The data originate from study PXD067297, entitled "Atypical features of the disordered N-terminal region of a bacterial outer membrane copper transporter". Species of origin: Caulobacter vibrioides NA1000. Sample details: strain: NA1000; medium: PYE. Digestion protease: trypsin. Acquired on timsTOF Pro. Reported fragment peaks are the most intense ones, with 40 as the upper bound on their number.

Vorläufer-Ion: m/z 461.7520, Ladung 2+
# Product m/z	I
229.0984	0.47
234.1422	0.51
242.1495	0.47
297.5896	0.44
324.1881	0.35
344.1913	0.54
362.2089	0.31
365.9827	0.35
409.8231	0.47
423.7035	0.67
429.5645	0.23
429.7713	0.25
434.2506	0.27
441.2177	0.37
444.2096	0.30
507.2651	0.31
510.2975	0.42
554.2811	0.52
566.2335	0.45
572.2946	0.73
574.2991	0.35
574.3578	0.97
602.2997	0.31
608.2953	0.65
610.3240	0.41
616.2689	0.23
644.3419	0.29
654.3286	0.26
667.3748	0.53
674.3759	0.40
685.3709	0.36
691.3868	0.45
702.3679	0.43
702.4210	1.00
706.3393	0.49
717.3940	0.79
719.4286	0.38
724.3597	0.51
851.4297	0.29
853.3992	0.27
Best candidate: GYQIVQSK 0.95
PTMs: none | Theoretical neutral mass: 921.4920 Da | Error: -2.7 ppm | Explained intensity: 19% | Protein's organism: Caulobacter vibrioides
Fragment ions: y6 at 702.4210; y5 at 574.3578; y3-H2O at 344.1913; y2 at 234.1422; y3 at 362.2089